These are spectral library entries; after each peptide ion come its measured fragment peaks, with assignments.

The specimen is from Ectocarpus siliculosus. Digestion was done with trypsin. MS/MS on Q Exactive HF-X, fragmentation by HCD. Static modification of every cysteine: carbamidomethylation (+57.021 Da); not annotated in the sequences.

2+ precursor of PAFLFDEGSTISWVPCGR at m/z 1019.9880
141.102=8 <a2>
152.057=3
159.092=4 <immonium W>
169.097=33 <b2>
175.120=6 <y1>
186.124=2
189.069=3
201.124=4 <int IS>
215.139=5 <int TI>
217.081=3
219.113=3 <int AF>
228.135=4
229.118=3
232.140=4 <y2>
233.165=6
235.089=3
259.093=3
260.105=4
261.157=8
302.274=7
316.166=47 <b3>
360.199=3
362.173=3
376.186=2 <int LFD>
392.171=3 <y3>
401.256=13 <a4>
429.191=2
429.249=18 <b4>
447.150=3
470.204=4
472.198=6 <y4-NH3>
489.141=3
489.224=100 <y4>
491.224=3
498.276=2
546.220=3
548.322=6 <a5>
576.318=5 <b5>
583.282=2
588.294=22 <y5>
636.373=2
642.279=2
667.262=5
690.401=3
691.345=10 <b6>
732.320=2
750.339=2
774.372=10 <y6>
786.442=3
802.362=3
820.393=5 <b7>
861.404=23 <y7>
919.431=2
952.505=3
956.486=3 <y8-H2O>
964.447=3 <b9>
966.465=2
974.484=11 <y8>
986.554=2
997.571=2
1011.497=3
1029.470=3
1047.472=5 <b10-H2O>
1075.542=10 <y9>
1077.523=3
1102.562=6
1107.543=4
1134.511=3
1144.542=2
1160.559=5 <b11-H2O>
1162.568=10 <y10>
1167.101=4
1184.575=3
1204.476=4
1216.645=2
1219.591=24 <y11>
1222.613=3
1231.619=7
1247.594=3 <b12-H2O>
1248.595=4 <b12-H2O isotope>
1250.634=3
1265.616=2 <b12>
1266.608=3
1288.171=4
1309.622=2
1316.655=2
1333.503=4
1345.179=4
1348.629=16 <y12>
1350.593=3
1397.688=4
1433.654=3
1463.661=25 <y13>
1532.740=2 <b14-H2O>
1547.622=8
1610.727=27 <y14>
1660.687=3
1723.833=11
1870.854=3
1872.927=2
ID confidence: 99%